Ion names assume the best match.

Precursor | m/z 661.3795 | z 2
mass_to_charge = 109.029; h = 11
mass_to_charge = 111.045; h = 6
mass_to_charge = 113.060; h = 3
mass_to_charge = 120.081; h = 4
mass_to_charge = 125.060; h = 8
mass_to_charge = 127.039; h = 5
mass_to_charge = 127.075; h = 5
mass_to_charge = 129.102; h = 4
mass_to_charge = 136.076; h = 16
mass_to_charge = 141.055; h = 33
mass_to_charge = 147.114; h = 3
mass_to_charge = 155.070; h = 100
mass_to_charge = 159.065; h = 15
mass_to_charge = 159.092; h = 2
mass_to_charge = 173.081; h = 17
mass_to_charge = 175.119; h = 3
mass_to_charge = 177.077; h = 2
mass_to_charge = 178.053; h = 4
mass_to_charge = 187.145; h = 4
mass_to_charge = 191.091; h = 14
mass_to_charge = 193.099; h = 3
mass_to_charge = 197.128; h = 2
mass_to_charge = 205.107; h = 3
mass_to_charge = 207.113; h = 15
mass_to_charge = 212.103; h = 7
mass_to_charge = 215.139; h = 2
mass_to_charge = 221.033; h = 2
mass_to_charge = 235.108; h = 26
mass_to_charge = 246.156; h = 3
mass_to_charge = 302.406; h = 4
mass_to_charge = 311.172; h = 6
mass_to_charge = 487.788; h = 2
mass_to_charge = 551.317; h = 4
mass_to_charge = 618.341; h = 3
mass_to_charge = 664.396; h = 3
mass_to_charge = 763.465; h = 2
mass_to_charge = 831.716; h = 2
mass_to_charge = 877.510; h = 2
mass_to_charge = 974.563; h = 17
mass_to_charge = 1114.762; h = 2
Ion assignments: 235.11 (b2), 974.56 (y9), 136.08 (immonium Y), 207.11 (a2), 311.17 (int(PNV)), 120.08 (immonium F), 551.32 (y5), 129.10 (y1-H2O), 664.40 (y6), 147.11 (y1), 877.51 (y8), 487.79 (y9 2+), 763.47 (y7)
Best hit: YALPNVISGFIK
Probability: 0.99
Alternatives: -
Formula: C64H100N14O16
Matched intensity: 28%
Backbone bonds with an ion: 7 of 11
Observed mass: 1320.744 Da
Order not shown by the fragments: Y1-A2, S8-I11

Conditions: The proteins underwent trypsin digestion. Instrument for these spectra: Orbitrap Fusion. Note that fragments of known charge are reported as if singly charged.